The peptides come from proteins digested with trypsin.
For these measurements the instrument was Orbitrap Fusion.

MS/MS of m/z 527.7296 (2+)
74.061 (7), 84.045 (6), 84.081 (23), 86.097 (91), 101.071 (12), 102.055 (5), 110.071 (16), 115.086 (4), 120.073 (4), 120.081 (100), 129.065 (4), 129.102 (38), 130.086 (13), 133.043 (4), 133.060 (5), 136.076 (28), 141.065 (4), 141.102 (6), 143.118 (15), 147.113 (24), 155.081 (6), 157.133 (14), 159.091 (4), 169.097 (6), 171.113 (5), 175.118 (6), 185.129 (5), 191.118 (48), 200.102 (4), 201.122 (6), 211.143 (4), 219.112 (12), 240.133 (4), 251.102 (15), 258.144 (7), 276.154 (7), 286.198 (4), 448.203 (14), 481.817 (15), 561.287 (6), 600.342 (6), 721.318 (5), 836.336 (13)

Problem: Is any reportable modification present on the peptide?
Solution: Yes, modified as follows: carbamidomethylation on C4.

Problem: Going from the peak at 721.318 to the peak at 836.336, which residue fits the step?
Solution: The step is 115.018; aspartate (D) has residue mass 115.027 and matches it.

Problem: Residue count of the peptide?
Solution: Peptide length = 9 residues.

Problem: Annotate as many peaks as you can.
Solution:
147.113 y1 +K
276.154 y2 +E
448.203 y4 +GD
561.287 y5 +L
721.318 y6 +C[Carbamidomethyl]
836.336 y7 +D
219.112 b2 +AF
129.102 y1-18
130.086 y1-17
258.144 y2-18
191.118 a2
143.118 LG-28 internal
171.113 LG internal
84.045 imm E-18
84.081 imm K-17
86.097 imm L/I
102.055 imm E
120.081 imm F
133.043 imm C(cam)

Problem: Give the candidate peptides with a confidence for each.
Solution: AFDC[Carbamidomethyl]LGDEK (very strong, 99%)

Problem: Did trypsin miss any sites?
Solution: There are none.

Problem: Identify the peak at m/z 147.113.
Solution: Ion y1 is the peak at m/z 147.113: the last residue (K), charge 1+.

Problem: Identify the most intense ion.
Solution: The peak at m/z 120.081 is imm F: the immonium ion of phenylalanine.